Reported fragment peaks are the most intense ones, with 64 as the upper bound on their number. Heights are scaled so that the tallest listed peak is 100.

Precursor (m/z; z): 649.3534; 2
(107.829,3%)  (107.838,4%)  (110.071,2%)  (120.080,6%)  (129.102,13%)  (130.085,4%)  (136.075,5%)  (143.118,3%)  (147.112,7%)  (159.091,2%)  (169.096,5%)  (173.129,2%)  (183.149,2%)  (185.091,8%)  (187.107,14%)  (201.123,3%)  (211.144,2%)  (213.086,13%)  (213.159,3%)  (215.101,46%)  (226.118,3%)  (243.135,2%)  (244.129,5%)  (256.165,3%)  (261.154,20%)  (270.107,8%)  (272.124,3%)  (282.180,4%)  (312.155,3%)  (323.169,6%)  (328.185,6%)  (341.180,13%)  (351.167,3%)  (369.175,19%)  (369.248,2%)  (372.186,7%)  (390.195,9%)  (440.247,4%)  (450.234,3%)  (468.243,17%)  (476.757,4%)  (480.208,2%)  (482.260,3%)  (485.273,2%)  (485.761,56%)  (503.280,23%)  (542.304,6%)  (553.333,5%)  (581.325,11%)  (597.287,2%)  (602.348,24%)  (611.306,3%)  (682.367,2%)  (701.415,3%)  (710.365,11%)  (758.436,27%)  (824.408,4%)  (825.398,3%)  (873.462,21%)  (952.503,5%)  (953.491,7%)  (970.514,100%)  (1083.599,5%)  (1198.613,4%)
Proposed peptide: VDIPDGVVLENK
Posterior probability: 0.99
Runners-up: n/a
Modified residues: none | Formula: C57H96N14O20 | Calculated mass: 1296.6925 Da | Mass error: -0.2 ppm | Intensity explained: 82% | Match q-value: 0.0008 | Protein: UTP--glucose-1-phosphate uridylyltransferase 1 (uppA, P08800) | Organism: Dictyostelium discoideum | Measured neutral mass: 1296.692 Da
What each peak is: y1+ = 147.11, y2+ = 261.15, y3+ = 390.20, y4+ = 503.28, y5+ = 602.35, y6+ = 701.42, y7+ = 758.44, y8+ = 873.46, y9+ = 970.51, y9++ = 485.76, y10+ = 1083.60, y10++ = 542.30, b2+ = 215.10, b3+ = 328.19, b6+ = 597.29, y1-H2O+ = 129.10, y1-NH3+ = 130.09, y2-NH3+ = 244.13, y3-H2O+ = 372.19, y4-H2O+ = 485.27, y9-H2O+ = 952.50, y9-NH3+ = 953.49, y9-H2O++ = 476.76, a2+ = 187.11, internal-IP-CO = 183.15, internal-PD-CO = 185.09, internal-IP = 211.14, internal-PD = 213.09, internal-VL = 213.16, internal-LE = 243.14, internal-GVV = 256.17, internal-PDG = 270.11, internal-DGV = 272.12, internal-PDGV = 369.18, internal-GVVL = 369.25, internal-PDGVV = 468.24, internal-PDGVVL = 581.33

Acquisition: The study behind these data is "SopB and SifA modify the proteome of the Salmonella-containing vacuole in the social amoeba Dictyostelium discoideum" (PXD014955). The study covers Dictyostelium discoideum and Salmonella enterica subsp. enterica serovar Typhimurium str. 14028S. Recorded for this sample: fraction: gel slice 5. Digestion: trypsin. For these measurements the instrument was Q Exactive and fragmentation was done by HCD.